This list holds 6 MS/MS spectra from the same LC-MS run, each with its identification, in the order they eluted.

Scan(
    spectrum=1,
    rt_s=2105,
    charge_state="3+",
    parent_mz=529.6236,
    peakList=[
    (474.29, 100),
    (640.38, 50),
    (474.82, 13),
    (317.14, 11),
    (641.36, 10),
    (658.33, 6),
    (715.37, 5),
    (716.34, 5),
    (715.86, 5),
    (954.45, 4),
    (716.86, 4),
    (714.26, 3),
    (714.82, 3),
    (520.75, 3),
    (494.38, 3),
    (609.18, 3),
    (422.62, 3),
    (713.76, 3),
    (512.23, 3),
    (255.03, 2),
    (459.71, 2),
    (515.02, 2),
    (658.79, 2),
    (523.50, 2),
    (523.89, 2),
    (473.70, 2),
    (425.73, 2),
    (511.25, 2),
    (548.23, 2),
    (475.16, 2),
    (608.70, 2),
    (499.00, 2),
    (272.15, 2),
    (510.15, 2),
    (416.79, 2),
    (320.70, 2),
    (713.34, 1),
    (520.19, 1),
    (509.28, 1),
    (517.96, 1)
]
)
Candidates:
* (tmtpro)-RGDAQDPTAVPR (confidence 0.99)
Labelled peaks: 474.29 b6^2+; 640.38 y6; 317.14 b3^2+; 641.36 y6 M+1; 658.33 b10^2+; 954.45 y9

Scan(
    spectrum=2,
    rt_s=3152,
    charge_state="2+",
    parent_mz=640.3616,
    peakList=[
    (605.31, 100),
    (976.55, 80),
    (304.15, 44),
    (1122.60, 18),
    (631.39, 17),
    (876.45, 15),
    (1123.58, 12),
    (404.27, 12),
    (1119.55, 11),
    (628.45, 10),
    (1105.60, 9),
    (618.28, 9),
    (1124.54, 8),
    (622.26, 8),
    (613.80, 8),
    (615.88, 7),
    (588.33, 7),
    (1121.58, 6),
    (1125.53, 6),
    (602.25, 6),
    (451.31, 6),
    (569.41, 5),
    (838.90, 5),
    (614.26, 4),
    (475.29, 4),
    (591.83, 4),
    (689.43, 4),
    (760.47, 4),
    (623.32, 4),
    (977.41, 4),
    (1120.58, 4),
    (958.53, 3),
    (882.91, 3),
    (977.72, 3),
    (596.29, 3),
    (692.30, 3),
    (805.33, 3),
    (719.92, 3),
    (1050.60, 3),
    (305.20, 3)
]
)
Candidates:
* (tmtpro)-VALTATDER (confidence 0.99)
Labelled peaks: 976.55 b7; 304.15 y2; 631.39 parent-H2O^2+; 876.45 y8; 404.27 b1; 1105.60 b8; 588.33 b3; 475.29 b2; 689.43 b4; 760.47 b5; 977.41 b7 M+1; 958.53 b7-H2O; 692.30 y6; 805.33 y7

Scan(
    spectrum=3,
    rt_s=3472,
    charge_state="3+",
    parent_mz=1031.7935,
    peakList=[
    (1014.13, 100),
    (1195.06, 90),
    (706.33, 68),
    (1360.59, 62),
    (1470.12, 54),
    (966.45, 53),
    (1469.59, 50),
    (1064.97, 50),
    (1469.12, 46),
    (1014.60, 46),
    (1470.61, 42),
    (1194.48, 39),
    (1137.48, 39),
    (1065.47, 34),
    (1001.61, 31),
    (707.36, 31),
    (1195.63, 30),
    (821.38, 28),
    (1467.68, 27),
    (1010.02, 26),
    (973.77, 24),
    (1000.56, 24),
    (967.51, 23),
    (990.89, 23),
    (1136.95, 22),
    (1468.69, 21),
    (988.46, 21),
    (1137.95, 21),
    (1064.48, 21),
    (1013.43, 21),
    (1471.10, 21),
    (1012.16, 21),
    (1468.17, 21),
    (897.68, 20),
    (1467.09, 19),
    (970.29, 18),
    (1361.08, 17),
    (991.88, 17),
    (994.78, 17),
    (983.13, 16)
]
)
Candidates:
* (tmtpro)-TEGVC(cam)DVC(cam)GGELYQREDDSEDTVR (confidence 0.90)
Labelled peaks: 706.33 y6; 966.45 b6; 1194.48 b18^2+; 1137.48 b17^2+; 1065.47 y9; 707.36 y6 M+1; 821.38 y7; 967.51 b6 M+1; 1064.48 y18^2+

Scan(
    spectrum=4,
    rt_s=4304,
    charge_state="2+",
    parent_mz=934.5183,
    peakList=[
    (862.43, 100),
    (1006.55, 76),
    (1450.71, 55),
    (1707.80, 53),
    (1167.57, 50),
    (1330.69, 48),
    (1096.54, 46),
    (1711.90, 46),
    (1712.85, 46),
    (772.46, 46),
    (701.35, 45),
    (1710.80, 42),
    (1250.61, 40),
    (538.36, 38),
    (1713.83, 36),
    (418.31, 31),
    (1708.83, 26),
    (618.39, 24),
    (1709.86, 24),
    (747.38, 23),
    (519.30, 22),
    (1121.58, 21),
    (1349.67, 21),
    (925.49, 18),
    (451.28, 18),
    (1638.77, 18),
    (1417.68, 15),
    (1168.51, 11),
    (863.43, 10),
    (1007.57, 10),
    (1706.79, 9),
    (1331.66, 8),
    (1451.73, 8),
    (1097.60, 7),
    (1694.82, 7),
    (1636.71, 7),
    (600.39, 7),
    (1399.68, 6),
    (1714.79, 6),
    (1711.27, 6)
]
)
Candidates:
* (tmtpro)-LTVEDAYAYSK(tmtpro) (confidence 0.99)
Labelled peaks: 862.43 b5; 1006.55 y6; 1450.71 y10; 1167.57 b8; 1330.69 b9; 1096.54 b7; 772.46 y4; 701.35 y3; 1250.61 y8; 538.36 y2; 418.31 b1; 618.39 b3; 747.38 b4; 519.30 b2; 1121.58 y7; 1349.67 y9; 925.49 parent-H2O^2+; 451.28 y1; 1417.68 b10; 1168.51 b8 M+1; 863.43 b5 M+1; 1007.57 y6 M+1; 1451.73 y10 M+1; 1097.60 b7 M+1; 600.39 b3-H2O; 1399.68 b10-H2O

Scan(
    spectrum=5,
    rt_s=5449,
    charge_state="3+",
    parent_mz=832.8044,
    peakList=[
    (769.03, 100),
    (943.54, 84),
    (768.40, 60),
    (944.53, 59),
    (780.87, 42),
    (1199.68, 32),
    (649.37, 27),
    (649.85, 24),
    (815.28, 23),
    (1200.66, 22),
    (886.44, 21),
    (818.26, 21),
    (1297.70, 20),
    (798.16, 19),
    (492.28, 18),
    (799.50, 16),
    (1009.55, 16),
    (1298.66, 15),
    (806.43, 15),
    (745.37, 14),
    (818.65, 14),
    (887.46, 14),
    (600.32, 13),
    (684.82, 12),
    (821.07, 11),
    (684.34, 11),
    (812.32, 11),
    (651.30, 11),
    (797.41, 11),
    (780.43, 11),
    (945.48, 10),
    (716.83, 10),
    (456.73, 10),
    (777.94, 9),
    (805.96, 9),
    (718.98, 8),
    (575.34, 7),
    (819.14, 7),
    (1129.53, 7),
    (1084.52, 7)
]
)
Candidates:
* (tmtpro)-LGPGAVLATDPASVGPLTIETGR (confidence 0.90)
Labelled peaks: 943.54 y9; 768.40 b14-H2O^2+; 944.53 y9 M+1; 1199.68 b10; 649.85 y13^2+; 886.44 y8; 1297.70 y13; 492.28 b8^2+; 799.50 b6; 1298.66 y13 M+1; 806.43 b15^2+; 887.46 y8 M+1; 684.82 b12^2+; 777.94 b14^2+; 718.98 b13-H2O^2+; 575.34 y5; 1129.53 y11; 1084.52 b9

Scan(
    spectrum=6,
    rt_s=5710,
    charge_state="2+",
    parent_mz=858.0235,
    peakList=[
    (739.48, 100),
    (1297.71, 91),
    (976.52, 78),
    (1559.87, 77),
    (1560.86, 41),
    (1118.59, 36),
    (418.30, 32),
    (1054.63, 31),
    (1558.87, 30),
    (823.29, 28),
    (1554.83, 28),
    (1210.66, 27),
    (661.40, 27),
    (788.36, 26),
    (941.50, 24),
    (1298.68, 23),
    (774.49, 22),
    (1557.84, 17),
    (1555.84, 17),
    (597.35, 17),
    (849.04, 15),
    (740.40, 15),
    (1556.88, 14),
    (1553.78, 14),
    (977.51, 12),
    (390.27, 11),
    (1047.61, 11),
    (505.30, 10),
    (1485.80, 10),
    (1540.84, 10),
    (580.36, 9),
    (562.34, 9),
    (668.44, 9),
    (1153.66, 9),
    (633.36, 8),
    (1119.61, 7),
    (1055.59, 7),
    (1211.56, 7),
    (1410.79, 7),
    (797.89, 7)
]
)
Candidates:
* (tmtpro)-ISGVLSDAAPLLVR (confidence 0.99)
Labelled peaks: 739.48 y7; 1297.71 y13; 976.52 b7; 1118.59 b9; 418.30 b1; 1054.63 y10; 1210.66 y12; 661.40 b4; 941.50 y9; 1298.68 y13 M+1; 774.49 b5; 597.35 y5; 849.04 parent-H2O^2+; 740.40 y7 M+1; 977.51 b7 M+1; 390.27 a1; 1047.61 b8; 505.30 b2; 1540.84 b13; 580.36 y5-NH3; 562.34 b3; 668.44 y6; 1153.66 y11; 633.36 a4; 1119.61 b9 M+1; 1055.59 y10 M+1; 1211.56 y12 M+1

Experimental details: The material is from Streptomyces formicae. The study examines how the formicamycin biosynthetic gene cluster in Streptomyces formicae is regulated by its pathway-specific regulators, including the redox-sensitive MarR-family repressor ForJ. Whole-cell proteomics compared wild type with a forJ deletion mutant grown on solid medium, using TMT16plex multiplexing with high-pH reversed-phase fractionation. Experimental condition: material: whole-cell biomass; medium: SFM agar; time: 5 days growth. Proteolysis was carried out with trypsin. Instrument used: Orbitrap Eclipse. Fragmentation used: CID. The fragment scans are low resolution (about ±0.5 m/z).